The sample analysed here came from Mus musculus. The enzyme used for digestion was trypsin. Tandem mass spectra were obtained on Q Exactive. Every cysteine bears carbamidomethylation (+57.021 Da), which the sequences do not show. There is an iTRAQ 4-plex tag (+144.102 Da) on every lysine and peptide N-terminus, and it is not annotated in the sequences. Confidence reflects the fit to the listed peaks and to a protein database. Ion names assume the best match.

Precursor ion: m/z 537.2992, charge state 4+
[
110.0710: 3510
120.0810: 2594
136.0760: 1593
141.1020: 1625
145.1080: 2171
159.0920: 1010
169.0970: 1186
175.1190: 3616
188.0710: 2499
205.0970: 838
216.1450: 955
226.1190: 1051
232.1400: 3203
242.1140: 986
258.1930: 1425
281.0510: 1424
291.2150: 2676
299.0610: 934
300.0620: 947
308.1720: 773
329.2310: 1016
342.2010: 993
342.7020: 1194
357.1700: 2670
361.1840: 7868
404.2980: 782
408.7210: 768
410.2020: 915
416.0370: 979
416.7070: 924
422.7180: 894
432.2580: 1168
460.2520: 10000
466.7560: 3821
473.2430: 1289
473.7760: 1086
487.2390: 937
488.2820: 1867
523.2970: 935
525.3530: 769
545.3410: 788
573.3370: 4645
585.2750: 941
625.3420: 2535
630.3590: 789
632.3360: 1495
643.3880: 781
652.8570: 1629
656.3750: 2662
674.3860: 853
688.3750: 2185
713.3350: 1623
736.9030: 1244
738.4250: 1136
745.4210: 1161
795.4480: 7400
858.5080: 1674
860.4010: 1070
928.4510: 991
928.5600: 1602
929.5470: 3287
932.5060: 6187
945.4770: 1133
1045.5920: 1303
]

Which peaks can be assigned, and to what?
- 175.1190: y1 +R
- 488.2820: y4 +ALE
- 625.3420: y5 +H
- 738.4250: y6 +L
- 795.4480: y7 +G
- 932.5060: y8 +H
- 466.7560: y8++
- 1045.5920: y9 +I
- 523.2970: y9++
- 652.8570: y12++ +GTT
- 688.3750: y13++ +A
- 736.9030: y14++ +P
- 361.1840: b2 +TD
- 460.2520: b3 +V
- 573.3370: b4 +L
- 674.3860: b5 +T
- 656.3750: b5-H2O
- 432.2580: a3
- 545.3410: a4
- 141.1020: PA-CO internal
- 169.0970: PA internal
- 226.1190: PAG internal
- 308.1720: IHG internal
- 110.0710: Imm-H
- 145.1080: tag ion

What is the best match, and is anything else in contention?
TDVLTPAGTTIHGLHALER (confidence 0.99)

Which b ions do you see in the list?
b2, b3, b4 and b5.

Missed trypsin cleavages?
Missed sites: 0.

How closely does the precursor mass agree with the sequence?
Since the calculated m/z is 537.2989, the error works out to +0.6 ppm.

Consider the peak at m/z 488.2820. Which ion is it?
m/z 488.2820, ion y4, the last 4 residues (ALER), charge 1+.